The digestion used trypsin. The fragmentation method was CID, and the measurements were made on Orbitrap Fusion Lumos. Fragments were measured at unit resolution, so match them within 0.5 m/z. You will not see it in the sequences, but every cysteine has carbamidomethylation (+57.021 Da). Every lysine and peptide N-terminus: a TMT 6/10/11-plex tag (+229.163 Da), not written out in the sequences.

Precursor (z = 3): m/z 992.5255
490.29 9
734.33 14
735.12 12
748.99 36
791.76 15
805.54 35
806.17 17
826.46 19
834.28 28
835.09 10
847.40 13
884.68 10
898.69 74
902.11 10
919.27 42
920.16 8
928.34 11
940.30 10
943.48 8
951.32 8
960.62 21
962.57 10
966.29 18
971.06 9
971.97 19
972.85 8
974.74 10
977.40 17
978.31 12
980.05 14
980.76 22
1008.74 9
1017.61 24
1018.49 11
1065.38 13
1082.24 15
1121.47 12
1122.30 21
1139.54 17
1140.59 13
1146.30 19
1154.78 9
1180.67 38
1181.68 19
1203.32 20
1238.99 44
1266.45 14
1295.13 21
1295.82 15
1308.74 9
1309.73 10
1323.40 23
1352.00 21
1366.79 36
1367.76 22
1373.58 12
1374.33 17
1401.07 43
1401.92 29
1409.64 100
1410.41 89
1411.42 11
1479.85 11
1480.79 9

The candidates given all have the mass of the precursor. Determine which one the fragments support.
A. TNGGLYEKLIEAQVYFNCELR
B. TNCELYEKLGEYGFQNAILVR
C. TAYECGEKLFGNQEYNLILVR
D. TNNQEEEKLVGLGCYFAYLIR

Answer: B

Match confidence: 99%
Peak identities:
y8	960.62
y9	1017.61
y10	1180.67
y11	1309.73
y12	1366.79
y13	1479.85
y14^2	919.27
y16^2	1065.38
y19^2	1266.45
y20^2	1323.40
b4	734.33
b5	847.40
b7	1139.54
b8^2	748.99
b9^2	805.54
b10^2	834.28
b11^2	898.69
b12^2	980.05
b13^2	1008.74
b14^2	1082.24
b15^2	1146.30
b16^2	1203.32
b17^2	1238.99
b18^2	1295.13
b19^2	1352.00
b20^2	1401.07
y8-17	943.48
b12-18^2	971.06
b7-18 or y17^2	1121.47
y9 13C	1018.49
b7 13C	1140.59
y10 13C	1181.68
y12 13C	1367.76
y13 13C	1480.79